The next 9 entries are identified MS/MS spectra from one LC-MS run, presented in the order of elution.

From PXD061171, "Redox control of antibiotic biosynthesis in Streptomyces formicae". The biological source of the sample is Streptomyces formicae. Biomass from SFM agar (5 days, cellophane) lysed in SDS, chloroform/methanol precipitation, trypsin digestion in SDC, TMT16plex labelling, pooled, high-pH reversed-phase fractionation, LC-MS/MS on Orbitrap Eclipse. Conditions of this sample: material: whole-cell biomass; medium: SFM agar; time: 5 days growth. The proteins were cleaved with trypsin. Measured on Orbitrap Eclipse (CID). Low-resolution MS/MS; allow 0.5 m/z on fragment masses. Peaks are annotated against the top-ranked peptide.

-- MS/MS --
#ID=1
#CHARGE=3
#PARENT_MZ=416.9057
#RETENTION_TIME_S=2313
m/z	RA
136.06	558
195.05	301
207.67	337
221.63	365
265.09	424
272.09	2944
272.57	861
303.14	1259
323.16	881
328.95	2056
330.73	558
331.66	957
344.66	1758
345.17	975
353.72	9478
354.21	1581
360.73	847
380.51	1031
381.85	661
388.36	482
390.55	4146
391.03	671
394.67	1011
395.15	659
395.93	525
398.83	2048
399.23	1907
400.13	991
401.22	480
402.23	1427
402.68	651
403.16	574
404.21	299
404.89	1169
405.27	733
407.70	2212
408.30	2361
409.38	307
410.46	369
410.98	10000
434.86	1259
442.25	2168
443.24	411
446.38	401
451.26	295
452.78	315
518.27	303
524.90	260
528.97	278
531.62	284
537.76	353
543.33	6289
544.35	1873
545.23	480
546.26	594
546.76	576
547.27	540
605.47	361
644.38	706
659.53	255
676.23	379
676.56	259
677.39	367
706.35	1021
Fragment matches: 345.17 y3 +AVR, 446.38 y4 +T, 543.33 y5 +P, 272.09 y5^2, 644.38 y6 +T, 323.16 y6^2, 442.25 b1 +(+304.21)-H, 303.14 b2^2 +Y, 706.35 b3 +T, 353.72 b3^2, 402.23 b4^2 +P, 452.78 b5^2 +T, 410.98 parent-H2O^3, 136.06 immonium Y, 443.24 b1+i, 544.35 y5+i
Possible identities:
1) (+304.21)-HYTPTAVR (almost certain)
Modifications: a TMTpro tag on the N-terminus | Mass error: +0.4 ppm | Backbone bonds with an ion: 5 of 7 | Measured neutral mass: 1247.695 Da | Order taken from the database: A6-R8

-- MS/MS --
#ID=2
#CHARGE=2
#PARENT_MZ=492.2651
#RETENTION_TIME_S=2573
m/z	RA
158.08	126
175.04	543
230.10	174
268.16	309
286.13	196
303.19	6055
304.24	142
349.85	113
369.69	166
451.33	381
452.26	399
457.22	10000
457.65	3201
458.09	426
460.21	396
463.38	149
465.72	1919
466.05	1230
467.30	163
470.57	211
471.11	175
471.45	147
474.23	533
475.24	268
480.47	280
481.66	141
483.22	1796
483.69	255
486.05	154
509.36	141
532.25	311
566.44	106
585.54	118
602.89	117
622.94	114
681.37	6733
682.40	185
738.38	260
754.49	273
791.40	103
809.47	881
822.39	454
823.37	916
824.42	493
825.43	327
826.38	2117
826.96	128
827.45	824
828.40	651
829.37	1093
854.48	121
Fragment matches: 175.04 y1 +R, 303.19 y3 +GA, 532.25 y6 +GGD, 452.26 b1 +(+304.21)-F, 681.37 b4 +GGD, 738.38 b5 +G, 809.47 b6 +A, 457.22 y5-H2O, 483.22 parent-H2O^2, 682.40 b4+i
Possible identities:
1) (+304.21)-FGGDGAR (almost certain)
Modifications: a TMTpro tag on the N-terminus | Mass error: -0.0 ppm | Backbone bonds with an ion: 4 of 6 | Measured neutral mass: 982.516 Da | Order taken from the database: G2-D4

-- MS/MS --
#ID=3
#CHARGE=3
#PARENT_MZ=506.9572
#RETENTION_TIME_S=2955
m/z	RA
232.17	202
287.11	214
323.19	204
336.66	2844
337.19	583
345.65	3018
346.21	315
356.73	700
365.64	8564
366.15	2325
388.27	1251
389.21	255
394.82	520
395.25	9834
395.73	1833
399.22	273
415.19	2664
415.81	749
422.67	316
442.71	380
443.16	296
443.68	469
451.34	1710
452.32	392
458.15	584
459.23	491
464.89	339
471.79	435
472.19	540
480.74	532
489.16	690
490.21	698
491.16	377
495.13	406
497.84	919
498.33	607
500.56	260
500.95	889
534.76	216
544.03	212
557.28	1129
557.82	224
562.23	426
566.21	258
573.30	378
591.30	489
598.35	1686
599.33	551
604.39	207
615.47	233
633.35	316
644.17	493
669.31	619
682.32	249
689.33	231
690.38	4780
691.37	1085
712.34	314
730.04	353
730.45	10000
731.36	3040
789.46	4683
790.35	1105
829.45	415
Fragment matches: 232.17 y2 +GR, 388.27 y4 +GV, 633.35 y7 +SSA, 730.45 y8 +P, 365.64 y8^2, 829.45 y9 +V, 415.19 y9^2, 490.21 b2 +(+304.21)-NA, 591.30 b3 +T, 690.38 b4 +V, 345.65 b4^2, 789.46 b5 +V, 395.25 b5^2, 557.28 b9-H2O^2, 500.95 parent-H2O^3, 389.21 y4+i, 691.37 b4+i, 731.36 y8+i, 790.35 b5+i
Possible identities:
1) (+304.21)-NATVVPSSAGVGR (almost certain)
Modifications: a TMTpro tag on the N-terminus | Mass error: +0.7 ppm | Backbone bonds with an ion: 7 of 12 | Measured neutral mass: 1517.850 Da | Order taken from the database: N1-A2, S7-A9, G10-V11, G12-R13

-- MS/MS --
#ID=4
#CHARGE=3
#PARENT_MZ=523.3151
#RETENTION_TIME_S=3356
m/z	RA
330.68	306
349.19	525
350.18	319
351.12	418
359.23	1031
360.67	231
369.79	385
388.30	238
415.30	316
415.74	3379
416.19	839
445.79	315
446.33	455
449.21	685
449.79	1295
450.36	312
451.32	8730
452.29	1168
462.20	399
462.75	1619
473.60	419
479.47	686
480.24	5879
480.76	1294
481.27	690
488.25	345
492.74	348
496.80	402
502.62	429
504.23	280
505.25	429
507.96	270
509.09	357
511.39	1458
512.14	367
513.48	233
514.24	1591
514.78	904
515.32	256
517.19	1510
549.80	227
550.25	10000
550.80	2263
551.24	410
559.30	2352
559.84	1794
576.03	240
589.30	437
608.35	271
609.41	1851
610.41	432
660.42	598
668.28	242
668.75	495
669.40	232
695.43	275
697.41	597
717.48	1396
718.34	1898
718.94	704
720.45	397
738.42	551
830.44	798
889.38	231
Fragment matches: 451.32 y1 +K(+304.21), 609.41 y3 +SA, 738.42 y4 +E, 589.30 b4, 660.42 b5 +A, 717.48 b6 +G, 359.23 b6^2, 830.44 b7 +L, 415.74 b7^2, 480.24 b8^2 +E, 559.30 b10^2 +SA, 514.78 b9-H2O^2, 550.25 b10-H2O^2, 452.29 y1+i, 610.41 y3+i
Possible identities:
1) (+304.21)-AAAAAGLESAK(+304.21) (almost certain)
Modifications: a TMTpro tag on the N-terminus and a TMTpro tag on K11 | Mass error: +0.5 ppm | Backbone bonds with an ion: 6 of 10 | Measured neutral mass: 1566.923 Da | Order taken from the database: A1-A4, S9-A10

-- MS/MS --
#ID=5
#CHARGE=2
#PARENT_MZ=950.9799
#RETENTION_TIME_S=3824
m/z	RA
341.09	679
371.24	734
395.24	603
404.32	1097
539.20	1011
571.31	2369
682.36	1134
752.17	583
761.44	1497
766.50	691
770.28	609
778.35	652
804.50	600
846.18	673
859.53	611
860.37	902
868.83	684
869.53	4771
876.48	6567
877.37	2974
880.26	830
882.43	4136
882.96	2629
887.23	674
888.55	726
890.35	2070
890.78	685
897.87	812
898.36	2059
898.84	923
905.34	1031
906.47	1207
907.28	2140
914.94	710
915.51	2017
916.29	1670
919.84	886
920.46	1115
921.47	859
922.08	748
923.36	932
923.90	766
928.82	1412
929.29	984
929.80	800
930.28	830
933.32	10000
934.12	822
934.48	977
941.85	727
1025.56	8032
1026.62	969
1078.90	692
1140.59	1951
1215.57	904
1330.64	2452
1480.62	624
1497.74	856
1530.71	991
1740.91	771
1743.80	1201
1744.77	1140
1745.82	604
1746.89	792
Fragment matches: 371.24 y3 +PVR, 571.31 y5 +AE, 1025.56 y9, 1140.59 y10 +D, 1497.74 y13 +QND, 404.32 b1 +(+304.21)-V, 761.44 b4 +QND, 876.48 b5 +D, 1215.57 b8 +PLE, 1330.64 b9 +D, 1530.71 b11 +AE, 1480.62 y13-NH3, 859.53 b5-NH3, 877.37 b5+i, 1026.62 y9+i
Possible identities:
1) (+304.21)-VQNDDPLEDAEPVR (almost certain)
Modifications: a TMTpro tag on the N-terminus | Mass error: -2.4 ppm | Backbone bonds with an ion: 6 of 13 | Measured neutral mass: 1899.945 Da | Order taken from the database: Q2-D4, P6-E8, A10-E11, P12-R14

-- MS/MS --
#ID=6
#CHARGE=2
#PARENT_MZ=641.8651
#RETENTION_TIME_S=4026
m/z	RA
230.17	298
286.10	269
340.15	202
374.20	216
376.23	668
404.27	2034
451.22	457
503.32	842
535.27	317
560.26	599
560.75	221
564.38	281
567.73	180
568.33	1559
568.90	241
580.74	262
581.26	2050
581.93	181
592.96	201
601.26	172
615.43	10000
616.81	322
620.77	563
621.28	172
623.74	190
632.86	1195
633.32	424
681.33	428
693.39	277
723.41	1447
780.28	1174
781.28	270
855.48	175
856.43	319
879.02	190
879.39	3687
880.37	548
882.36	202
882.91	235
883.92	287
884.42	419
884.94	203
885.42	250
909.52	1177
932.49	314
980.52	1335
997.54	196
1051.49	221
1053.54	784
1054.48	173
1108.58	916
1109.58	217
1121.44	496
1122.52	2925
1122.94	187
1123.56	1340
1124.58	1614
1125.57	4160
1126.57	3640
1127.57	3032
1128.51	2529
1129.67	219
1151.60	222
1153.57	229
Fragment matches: 374.20 y3 +AQR, 780.28 y6 +GYW, 879.39 y7 +V, 404.27 b1 +(+304.21)-V, 503.32 b2 +V, 909.52 b5 +GYW, 980.52 b6 +A, 1108.58 b7 +Q, 286.10 y2-NH3, 376.23 a1, 723.41 b4 or y5, 632.86 parent-H2O^2, 781.28 y6+i, 880.37 y7+i, 1109.58 b7+i
Possible identities:
1) (+304.21)-VVGYWAQR (almost certain)
Modifications: a TMTpro tag on the N-terminus | Mass error: +0.2 ppm | Backbone bonds with an ion: 5 of 7 | Measured neutral mass: 1281.716 Da | Order taken from the database: G3-W5

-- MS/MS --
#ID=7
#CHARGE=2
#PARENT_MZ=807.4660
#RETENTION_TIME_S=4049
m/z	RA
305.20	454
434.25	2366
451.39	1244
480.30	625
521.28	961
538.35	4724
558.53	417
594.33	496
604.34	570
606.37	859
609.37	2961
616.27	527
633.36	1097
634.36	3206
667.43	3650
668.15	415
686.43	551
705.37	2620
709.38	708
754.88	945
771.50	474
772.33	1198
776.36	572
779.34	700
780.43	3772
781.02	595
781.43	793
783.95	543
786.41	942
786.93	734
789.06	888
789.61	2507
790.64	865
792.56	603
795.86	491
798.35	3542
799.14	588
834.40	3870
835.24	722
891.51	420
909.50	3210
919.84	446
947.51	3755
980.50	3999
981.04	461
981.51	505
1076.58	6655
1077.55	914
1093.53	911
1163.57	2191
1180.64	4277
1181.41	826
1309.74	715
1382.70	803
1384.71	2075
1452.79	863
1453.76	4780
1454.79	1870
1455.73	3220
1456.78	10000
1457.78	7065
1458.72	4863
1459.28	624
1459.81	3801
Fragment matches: 451.39 y1 +K(+304.21), 538.35 y2 +S, 667.43 y3 +E, 780.43 y4 +L, 909.50 y5 +E, 980.50 y6 +A, 1093.53 y7 +L, 1180.64 y8 +S, 434.25 b1 +(+304.21)-E, 521.28 b2 +S, 634.36 b3 +L, 705.37 b4 +A, 834.40 b5 +E, 947.51 b6 +L, 1076.58 b7 +E, 1163.57 b8 +S, 891.51 y5-H2O, 616.27 b3-H2O, 606.37 a3, 798.35 parent-H2O^2, 835.24 b5+i, 1077.55 b7+i
Possible identities:
1) (+304.21)-ESLAELESK(+304.21) (almost certain)
Modifications: a TMTpro tag on the N-terminus and a TMTpro tag on K9 | Mass error: +0.3 ppm | Backbone bonds with an ion: 8 of 8 | Measured neutral mass: 1612.917 Da | Order taken from the database: none

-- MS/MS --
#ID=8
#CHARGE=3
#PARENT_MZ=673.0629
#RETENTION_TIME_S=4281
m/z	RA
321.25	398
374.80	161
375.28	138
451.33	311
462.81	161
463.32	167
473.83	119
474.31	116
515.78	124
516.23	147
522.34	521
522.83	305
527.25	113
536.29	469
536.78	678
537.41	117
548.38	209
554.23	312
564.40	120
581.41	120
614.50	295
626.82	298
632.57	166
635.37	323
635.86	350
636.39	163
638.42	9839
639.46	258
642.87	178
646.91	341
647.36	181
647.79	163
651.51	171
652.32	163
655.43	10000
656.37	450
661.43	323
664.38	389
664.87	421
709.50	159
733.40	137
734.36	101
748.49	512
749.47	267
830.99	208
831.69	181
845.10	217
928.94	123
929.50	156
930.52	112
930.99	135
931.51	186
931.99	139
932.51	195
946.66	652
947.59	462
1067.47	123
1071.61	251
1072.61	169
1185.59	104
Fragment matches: 451.33 y1 +K(+304.21), 748.49 y4 +PSI, 946.66 y6 +PT, 1071.61 b8, 536.29 b8^2, 635.37 b10^2 +PT, 749.47 y4+i, 947.59 y6+i, 1072.61 b8+i
Possible identities:
1) (+304.21)-GPLHTGGFPTPSIK(+304.21) (highly likely)
Modifications: a TMTpro tag on the N-terminus and a TMTpro tag on K14 | Mass error: +0.8 ppm | Backbone bonds with an ion: 3 of 13 | Measured neutral mass: 2016.167 Da | Order taken from the database: G1-F8, P9-T10, P11-I13

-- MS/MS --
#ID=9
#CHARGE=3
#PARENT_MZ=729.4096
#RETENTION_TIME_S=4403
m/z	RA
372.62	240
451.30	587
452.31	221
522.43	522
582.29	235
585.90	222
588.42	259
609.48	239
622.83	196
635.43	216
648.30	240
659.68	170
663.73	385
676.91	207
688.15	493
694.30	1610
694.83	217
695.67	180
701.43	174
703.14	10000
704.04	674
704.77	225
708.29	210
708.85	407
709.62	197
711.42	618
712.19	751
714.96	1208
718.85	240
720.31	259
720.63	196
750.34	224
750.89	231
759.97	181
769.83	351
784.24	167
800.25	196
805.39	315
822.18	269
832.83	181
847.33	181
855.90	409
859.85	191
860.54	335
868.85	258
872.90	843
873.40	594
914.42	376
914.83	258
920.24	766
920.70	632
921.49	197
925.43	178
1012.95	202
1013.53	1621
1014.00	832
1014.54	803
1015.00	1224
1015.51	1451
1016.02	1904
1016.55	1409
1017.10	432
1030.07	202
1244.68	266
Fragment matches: 648.30 y6, 860.54 y8 +LV, 1244.68 y12, 588.42 b3 +(+304.21)-GPE
Possible identities:
1) (+304.21)-GPERPTPSAELVATLTSR (highly likely)
Modifications: a TMTpro tag on the N-terminus | Mass error: +1.9 ppm | Backbone bonds with an ion: 4 of 17 | Measured neutral mass: 2185.207 Da | Order taken from the database: G1-E3, R4-T6, P7-E10, L11-V12, A13-R18